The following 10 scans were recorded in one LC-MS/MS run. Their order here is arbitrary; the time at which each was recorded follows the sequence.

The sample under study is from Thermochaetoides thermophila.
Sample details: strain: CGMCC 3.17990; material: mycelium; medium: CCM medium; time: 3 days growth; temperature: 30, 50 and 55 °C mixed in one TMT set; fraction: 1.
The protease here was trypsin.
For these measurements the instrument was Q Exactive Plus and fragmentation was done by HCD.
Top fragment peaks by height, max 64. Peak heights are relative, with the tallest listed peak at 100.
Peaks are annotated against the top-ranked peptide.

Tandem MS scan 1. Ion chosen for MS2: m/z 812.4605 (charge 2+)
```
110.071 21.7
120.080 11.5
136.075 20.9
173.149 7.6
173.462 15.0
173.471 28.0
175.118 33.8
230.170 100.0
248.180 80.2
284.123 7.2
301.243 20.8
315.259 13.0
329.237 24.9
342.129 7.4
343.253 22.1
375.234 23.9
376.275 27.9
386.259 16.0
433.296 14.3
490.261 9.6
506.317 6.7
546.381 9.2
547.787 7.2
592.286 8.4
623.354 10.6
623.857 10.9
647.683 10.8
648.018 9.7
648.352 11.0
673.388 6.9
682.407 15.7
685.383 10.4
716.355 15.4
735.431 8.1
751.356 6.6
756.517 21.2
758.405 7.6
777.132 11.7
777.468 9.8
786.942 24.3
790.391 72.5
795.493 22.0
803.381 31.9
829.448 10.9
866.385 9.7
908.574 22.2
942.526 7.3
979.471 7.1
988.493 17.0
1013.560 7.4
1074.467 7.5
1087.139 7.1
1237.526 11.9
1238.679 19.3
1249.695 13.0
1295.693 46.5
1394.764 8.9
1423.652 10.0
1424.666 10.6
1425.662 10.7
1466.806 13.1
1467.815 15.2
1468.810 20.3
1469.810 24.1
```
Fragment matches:
175.118 → y1+ +R
375.234 → y3+ +VT
490.261 → y4+ +D
716.355 → y6+ +PE
942.526 → y8+ +LL
1013.560 → y9+ +A
1238.679 → y12+ +PGA
1295.693 → y13+ +G
648.352 → y13++
329.237 → b1+ +(tmt)-V
386.259 → b2+ +G
682.407 → b6+
795.493 → b7+ +L
908.574 → b8+ +L
1249.695 → b11+ +PED
301.243 → a1+
342.129 → int. PED
230.170 → tag ion
Putative peptide: (tmt)-VGPGAALLPEDVTR (confidence 90%)
Retention time: 24.0 min

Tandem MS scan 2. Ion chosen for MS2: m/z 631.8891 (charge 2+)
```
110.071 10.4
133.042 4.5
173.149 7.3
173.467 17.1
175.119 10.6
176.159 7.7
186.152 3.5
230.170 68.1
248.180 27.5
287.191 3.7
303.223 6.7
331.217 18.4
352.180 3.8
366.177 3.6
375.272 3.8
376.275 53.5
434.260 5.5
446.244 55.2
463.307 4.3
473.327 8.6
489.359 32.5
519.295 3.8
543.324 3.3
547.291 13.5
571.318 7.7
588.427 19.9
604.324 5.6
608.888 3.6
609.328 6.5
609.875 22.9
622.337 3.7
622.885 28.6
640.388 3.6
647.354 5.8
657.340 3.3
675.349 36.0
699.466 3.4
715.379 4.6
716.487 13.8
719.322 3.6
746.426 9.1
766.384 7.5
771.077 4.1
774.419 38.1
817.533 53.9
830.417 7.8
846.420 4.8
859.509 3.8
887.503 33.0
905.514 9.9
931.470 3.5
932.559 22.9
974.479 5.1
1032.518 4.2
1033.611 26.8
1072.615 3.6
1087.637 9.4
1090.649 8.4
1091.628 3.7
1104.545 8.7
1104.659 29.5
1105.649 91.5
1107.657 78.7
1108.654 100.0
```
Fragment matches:
376.275 → y1+ +K(tmt)
489.359 → y2+ +L
588.427 → y3+ +V
716.487 → y4+ +Q
817.533 → y5+ +T
932.559 → y6+ +D
331.217 → b1+ +(tmt)-T
446.244 → b2+ +D
547.291 → b3+ +T
675.349 → b4+ +Q
774.419 → b5+ +V
887.503 → b6+ +L
657.340 → b4-H2O+
303.223 → a1+
519.295 → a3+
647.354 → a4+
746.426 → a5+
859.509 → a6+
622.885 → prec-H2O++
230.170 → tag ion
Putative peptide: (tmt)-TDTQVLK(tmt) (confidence 99%)
Retention time: 14.6 min

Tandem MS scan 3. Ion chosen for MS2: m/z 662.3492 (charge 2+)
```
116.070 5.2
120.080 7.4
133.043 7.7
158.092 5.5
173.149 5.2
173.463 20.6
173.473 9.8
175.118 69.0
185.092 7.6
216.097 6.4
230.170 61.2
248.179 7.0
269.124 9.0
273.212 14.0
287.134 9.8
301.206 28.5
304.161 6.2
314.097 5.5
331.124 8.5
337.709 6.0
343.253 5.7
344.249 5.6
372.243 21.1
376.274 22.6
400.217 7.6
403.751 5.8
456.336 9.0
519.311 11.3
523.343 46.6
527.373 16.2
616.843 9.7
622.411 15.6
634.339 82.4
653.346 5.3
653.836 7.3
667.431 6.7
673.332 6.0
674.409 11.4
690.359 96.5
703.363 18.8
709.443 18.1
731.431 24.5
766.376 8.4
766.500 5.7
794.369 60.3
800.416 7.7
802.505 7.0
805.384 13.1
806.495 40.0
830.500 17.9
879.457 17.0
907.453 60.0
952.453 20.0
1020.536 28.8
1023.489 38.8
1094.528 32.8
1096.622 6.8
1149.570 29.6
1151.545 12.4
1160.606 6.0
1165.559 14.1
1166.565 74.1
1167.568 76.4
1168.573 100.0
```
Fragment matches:
175.118 → y1+ +R
304.161 → y2+ +E
690.359 → y5+ +C(cam)LL
805.384 → y6+ +D
952.453 → y7+ +F
1023.489 → y8+ +A
301.206 → b1+ +(tmt)-A
372.243 → b2+ +A
519.311 → b3+ +F
634.339 → b4+ +D
794.369 → b5+ +C(cam)
907.453 → b6+ +L
1020.536 → b7+ +L
1149.570 → b8+ +E
158.092 → y1-NH3+
287.134 → y2-NH3+
400.217 → y3-NH3+
673.332 → y5-NH3+
273.212 → a1+
344.249 → a2+
766.376 → a5+
879.457 → a6+
653.346 → prec-H2O++
653.836 → prec-NH3++
120.080 → immonium F
133.043 → immonium C(cam)
230.170 → tag ion
Putative peptide: (tmt)-AAFDC(cam)LLER (confidence 99%)
Retention time: 26.8 min

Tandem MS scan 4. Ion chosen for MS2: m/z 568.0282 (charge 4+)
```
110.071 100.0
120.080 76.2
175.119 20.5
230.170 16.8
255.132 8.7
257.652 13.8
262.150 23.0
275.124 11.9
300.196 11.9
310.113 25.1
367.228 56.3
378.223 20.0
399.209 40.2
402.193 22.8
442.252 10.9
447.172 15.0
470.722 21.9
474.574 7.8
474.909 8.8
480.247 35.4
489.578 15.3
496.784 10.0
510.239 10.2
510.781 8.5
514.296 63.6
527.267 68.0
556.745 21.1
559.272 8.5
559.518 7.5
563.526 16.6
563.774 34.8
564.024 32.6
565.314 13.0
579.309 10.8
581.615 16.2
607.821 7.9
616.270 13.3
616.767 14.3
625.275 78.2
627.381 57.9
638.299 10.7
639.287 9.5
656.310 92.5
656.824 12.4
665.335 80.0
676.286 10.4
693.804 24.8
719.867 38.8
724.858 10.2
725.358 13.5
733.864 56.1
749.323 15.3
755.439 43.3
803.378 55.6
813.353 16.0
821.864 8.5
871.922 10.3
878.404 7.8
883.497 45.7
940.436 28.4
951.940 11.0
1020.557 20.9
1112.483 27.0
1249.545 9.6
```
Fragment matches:
175.119 → y1+ +R
262.150 → y2+ +S
399.209 → y3+ +H
527.267 → y4+ +Q
656.310 → y5+ +E
803.378 → y6+ +F
402.193 → y6++
940.436 → y7+ +H
470.722 → y7++
1112.483 → y9+ +GD
556.745 → y9++
1249.545 → y10+ +H
625.275 → y10++
693.804 → y11++ +H
821.864 → y13++ +QQ
878.404 → y14++ +L
951.940 → y15++ +F
367.228 → b1+ +(tmt)-H
514.296 → b2+ +F
257.652 → b2++
627.381 → b3+ +L
755.439 → b4+ +Q
378.223 → b4++
883.497 → b5+ +Q
442.252 → b5++
1020.557 → b6+ +H
510.781 → b6++
579.309 → b7++ +H
607.821 → b8++ +G
665.335 → b9++ +D
733.864 → b10++ +H
489.578 → b10+++
871.922 → b12++ +FE
581.615 → b12+++
510.239 → y4-NH3+
255.132 → y4-H2O++
638.299 → y5-H2O+
639.287 → y5-NH3+
616.270 → y10-H2O++
616.767 → y10-NH3++
749.323 → y12-NH3++
813.353 → y13-NH3++
656.824 → b9-NH3++
724.858 → b10-H2O++
725.358 → b10-NH3++
563.526 → prec-H2O++++
563.774 → prec-NH3++++
275.124 → int. HH
310.113 → int. HGD
447.172 → int. HHGD
110.071 → immonium H
120.080 → immonium F
230.170 → tag ion
564.024 → prec-NH3++++ isotope
Putative peptide: (tmt)-HFLQQHHGDHFEQHSR (confidence 99%)
Retention time: 7.0 min

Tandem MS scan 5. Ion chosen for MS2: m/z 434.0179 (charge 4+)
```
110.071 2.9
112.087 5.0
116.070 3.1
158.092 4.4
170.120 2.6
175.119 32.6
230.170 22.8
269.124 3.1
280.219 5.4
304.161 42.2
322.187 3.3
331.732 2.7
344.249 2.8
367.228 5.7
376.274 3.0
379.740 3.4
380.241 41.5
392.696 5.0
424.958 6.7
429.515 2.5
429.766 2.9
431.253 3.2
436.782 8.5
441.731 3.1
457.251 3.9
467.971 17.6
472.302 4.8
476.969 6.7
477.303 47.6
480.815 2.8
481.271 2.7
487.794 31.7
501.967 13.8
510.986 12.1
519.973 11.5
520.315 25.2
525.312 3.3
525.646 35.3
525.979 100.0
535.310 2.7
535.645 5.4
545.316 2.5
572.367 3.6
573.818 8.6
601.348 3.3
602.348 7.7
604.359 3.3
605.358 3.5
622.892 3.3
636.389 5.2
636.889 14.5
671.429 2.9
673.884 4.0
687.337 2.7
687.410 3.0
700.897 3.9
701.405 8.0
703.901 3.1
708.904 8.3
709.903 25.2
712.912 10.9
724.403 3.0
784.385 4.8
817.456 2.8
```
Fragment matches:
175.119 → y1+ +R
304.161 → y2+ +E
431.253 → y5++ +AK(tmt)E
487.794 → y6++ +I
573.818 → y8++ +GD
380.241 → b3++ +(tmt)-K(tmt)GD
436.782 → b4++ +I
472.302 → b5++ +A
477.303 → b7+++ +K(tmt)E
520.315 → b8+++ +E
158.092 → y1-NH3+
429.515 → prec-H2O++++
671.429 → int. IAK(tmt)E
112.087 → immonium R-NH3
230.170 → tag ion
429.766 → prec-H2O++++ isotope
Putative peptide: (tmt)-K(tmt)GDIAK(tmt)EER (confidence 99%)
Retention time: 9.2 min

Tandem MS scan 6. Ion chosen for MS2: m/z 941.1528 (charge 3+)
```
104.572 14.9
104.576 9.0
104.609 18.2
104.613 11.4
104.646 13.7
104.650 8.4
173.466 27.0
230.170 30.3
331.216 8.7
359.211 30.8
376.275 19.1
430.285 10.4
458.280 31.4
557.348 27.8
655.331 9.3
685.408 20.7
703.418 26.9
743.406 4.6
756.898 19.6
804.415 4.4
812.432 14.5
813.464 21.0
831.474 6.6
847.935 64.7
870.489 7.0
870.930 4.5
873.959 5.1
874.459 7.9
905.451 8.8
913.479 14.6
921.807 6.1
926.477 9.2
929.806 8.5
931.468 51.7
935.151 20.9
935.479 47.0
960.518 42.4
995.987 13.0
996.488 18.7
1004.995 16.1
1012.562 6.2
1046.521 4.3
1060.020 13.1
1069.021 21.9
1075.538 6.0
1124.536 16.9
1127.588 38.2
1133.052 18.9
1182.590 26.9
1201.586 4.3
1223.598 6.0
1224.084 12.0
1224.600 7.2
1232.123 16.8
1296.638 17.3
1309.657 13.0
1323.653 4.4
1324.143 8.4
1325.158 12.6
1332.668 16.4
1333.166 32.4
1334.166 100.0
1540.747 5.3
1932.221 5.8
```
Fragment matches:
376.275 → y1+ +K(tmt)
703.418 → y4+ +PTE
831.474 → y5+ +Q
960.518 → y6+ +E
1075.538 → y7+ +D
1309.657 → y9+ +PH
655.331 → y9++
804.415 → y12++ +AAR
847.935 → y13++ +S
905.451 → y14++ +D
1004.995 → y17++ +GAA
1069.021 → y18++ +Q
1133.052 → y19++ +Q
1182.590 → y20++ +V
1232.123 → y21++ +V
359.211 → b1+ +(tmt)-E
458.280 → b2+ +V
557.348 → b3+ +V
685.408 → b4+ +Q
813.464 → b5+ +Q
870.489 → b6+ +G
1012.562 → b8+ +AA
1127.588 → b9+ +D
756.898 → b13++
873.959 → b15++ +PH
931.468 → b16++ +D
995.987 → b17++ +E
1060.020 → b18++ +Q
1223.598 → b21++ +PTE
996.488 → y17-NH3++
1124.536 → y19-NH3++
331.216 → a1+
430.285 → a2+
935.151 → prec-H2O+++
935.479 → prec-NH3+++
230.170 → tag ion
874.459 → b15++ isotope
Putative peptide: (tmt)-EVVQQGAADSAARPHDEQPTEK(tmt) (confidence 99%)
Retention time: 9.9 min

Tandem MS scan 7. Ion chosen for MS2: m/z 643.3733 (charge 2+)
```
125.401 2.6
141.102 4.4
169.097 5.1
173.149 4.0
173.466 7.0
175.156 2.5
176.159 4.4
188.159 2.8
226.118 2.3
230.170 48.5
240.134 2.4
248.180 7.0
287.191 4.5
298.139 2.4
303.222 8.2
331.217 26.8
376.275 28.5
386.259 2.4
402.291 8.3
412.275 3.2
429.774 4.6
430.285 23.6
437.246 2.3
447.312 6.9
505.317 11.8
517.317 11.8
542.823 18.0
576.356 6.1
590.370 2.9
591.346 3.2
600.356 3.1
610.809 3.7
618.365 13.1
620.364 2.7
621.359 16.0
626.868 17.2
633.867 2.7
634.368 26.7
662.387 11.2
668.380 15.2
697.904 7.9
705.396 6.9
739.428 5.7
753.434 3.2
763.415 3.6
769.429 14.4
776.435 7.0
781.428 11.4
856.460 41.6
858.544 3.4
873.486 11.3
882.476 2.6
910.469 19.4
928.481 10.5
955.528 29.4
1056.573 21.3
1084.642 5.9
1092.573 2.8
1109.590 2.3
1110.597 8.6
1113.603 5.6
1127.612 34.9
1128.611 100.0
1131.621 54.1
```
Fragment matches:
376.275 → y1+ +K(tmt)
505.317 → y2+ +E
668.380 → y3+ +Y
769.429 → y4+ +T
856.460 → y5+ +S
955.528 → y6+ +V
331.217 → b1+ +(tmt)-T
430.285 → b2+ +V
517.317 → b3+ +S
618.365 → b4+ +T
781.428 → b5+ +Y
910.469 → b6+ +E
412.275 → b2-H2O+
600.356 → b4-H2O+
763.415 → b5-H2O+
303.222 → a1+
402.291 → a2+
590.370 → a4+
753.434 → a5+
882.476 → a6+
634.368 → prec-H2O++
230.170 → tag ion
Putative peptide: (tmt)-TVSTYEK(tmt) (confidence 99%)
Retention time: 13.1 min

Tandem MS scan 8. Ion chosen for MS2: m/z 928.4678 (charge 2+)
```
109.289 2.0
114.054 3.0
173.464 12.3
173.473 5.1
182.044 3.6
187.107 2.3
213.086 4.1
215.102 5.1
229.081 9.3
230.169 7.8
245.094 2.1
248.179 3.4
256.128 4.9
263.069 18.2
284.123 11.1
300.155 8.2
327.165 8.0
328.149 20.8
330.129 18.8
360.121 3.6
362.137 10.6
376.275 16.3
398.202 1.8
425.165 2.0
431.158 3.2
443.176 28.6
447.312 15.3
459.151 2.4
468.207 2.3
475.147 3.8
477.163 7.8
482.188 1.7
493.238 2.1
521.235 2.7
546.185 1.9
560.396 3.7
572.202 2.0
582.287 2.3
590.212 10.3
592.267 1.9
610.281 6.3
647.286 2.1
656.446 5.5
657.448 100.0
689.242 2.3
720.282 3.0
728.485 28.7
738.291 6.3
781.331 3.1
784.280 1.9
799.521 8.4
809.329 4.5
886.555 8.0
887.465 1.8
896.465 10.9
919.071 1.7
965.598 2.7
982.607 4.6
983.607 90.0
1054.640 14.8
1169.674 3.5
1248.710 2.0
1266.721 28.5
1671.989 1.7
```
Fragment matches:
376.275 → y1+ +K(tmt)
447.312 → y2+ +A
560.396 → y3+ +L
657.448 → y4+ +P
728.485 → y5+ +A
799.521 → y6+ +A
886.555 → y7+ +S
983.607 → y8+ +P
1054.640 → y9+ +A
1169.674 → y10+ +D
1266.721 → y11+ +P
114.054 → b1+ +(ac)-A
229.081 → b2+ +D
328.149 → b3+ +V
443.176 → b4+ +D
590.212 → b5+ +M(ox)
965.598 → y8-H2O+
1248.710 → y11-H2O+
425.165 → b4-H2O+
572.202 → b5-H2O+
738.291 → b7-CH4SO+
784.280 → b7-H2O+
809.329 → b8-CH4SO+
300.155 → a3+
896.465 → prec-CH4SO++
187.107 → int. DV-CO
213.086 → int. PD
215.102 → int. DV
245.094 → int. M(ox)P
256.128 → int. APS
263.069 → int. DM(ox)
284.123 → int. PDA
327.165 → int. APSA
330.129 → int. DVD
360.121 → int. DM(ox)P
362.137 → int. VDM(ox)
431.158 → int. M(ox)PDA
468.207 → int. PDAPS
475.147 → int. DM(ox)PD
477.163 → int. DVDM(ox)
230.169 → tag ion
Putative peptide: (ac)-ADVDM(ox)PDAPSAAPLAK(tmt) (confidence 99%)
Retention time: 20.5 min

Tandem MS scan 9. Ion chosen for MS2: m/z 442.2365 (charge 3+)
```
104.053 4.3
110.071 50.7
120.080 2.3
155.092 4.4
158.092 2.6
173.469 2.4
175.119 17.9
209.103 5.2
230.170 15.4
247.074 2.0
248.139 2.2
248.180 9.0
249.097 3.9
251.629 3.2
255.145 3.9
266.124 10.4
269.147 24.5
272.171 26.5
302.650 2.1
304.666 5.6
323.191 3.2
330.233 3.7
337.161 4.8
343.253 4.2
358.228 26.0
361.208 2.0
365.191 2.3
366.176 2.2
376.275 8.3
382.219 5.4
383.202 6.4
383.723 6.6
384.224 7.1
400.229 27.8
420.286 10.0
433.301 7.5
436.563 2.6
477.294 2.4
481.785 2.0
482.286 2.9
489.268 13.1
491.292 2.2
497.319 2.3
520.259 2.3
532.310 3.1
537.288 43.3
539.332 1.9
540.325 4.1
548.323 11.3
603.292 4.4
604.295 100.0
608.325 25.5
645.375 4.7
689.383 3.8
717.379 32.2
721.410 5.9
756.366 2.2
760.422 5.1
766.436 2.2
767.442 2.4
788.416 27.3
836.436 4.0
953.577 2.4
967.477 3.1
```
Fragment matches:
175.119 → y1+ +R
272.171 → y2+ +P
400.229 → y3+ +Q
537.288 → y4+ +H
269.147 → y4++
608.325 → y5+ +A
304.666 → y5++
721.410 → y6+ +L
361.208 → y6++
836.436 → y7+ +D
967.477 → y8+ +M
358.228 → b1+ +(tmt)-Q
489.268 → b2+ +M
604.295 → b3+ +D
717.379 → b4+ +L
788.416 → b5+ +A
158.092 → y1-NH3+
255.145 → y2-NH3+
382.219 → y3-H2O+
383.202 → y3-NH3+
520.259 → y4-NH3+
330.233 → a1+
689.383 → a4+
760.422 → a5+
436.563 → prec-NH3+++
209.103 → int. AH
247.074 → int. MD
266.124 → int. HQ
337.161 → int. AHQ
104.053 → immonium M
110.071 → immonium H
230.170 → tag ion
Putative peptide: (tmt)-QMDLAHQPR (confidence 99%)
Retention time: 10.4 min

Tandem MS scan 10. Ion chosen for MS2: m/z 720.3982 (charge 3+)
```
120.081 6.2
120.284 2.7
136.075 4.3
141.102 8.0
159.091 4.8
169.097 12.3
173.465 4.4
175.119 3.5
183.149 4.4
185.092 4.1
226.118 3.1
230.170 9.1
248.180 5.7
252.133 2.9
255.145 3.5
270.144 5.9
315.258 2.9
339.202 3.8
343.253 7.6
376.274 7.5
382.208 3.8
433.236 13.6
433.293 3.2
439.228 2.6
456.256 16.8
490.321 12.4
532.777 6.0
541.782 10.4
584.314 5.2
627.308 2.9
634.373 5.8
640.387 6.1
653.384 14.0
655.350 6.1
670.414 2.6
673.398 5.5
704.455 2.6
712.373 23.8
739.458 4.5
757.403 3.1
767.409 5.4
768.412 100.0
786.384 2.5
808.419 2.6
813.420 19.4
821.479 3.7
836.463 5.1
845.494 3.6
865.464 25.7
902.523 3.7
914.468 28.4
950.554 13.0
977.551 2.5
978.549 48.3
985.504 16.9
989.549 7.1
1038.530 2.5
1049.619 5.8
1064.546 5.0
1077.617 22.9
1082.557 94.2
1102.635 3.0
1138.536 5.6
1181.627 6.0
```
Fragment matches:
175.119 → y1+ +R
456.256 → y4+ +PSP
584.314 → y5+ +Q
655.350 → y6+ +A
712.373 → y7+ +G
813.420 → y8+ +T
914.468 → y9+ +T
985.504 → y10+ +A
1082.557 → y11+ +P
541.782 → y11++
1181.627 → y12+ +V
343.253 → b1+ +(tmt)-L
490.321 → b2+ +F
653.384 → b3+ +Y
768.412 → b4+ +D
865.464 → b5+ +P
978.549 → b6+ +I
1077.617 → b7+ +V
255.145 → y2-NH3+
439.228 → y4-NH3+
1064.546 → y11-H2O+
532.777 → y11-H2O++
315.258 → a1+
950.554 → a6+
1049.619 → a7+
141.102 → int. PA-CO
169.097 → int. PA
185.092 → int. PS
226.118 → int. QP
252.133 → int. PAT-H2O
270.144 → int. PAT
120.081 → immonium F
136.075 → immonium Y
230.170 → tag ion
Putative peptide: (tmt)-LFYDPIVPATTGAQPSPR (confidence 90%)
Retention time: 29.6 min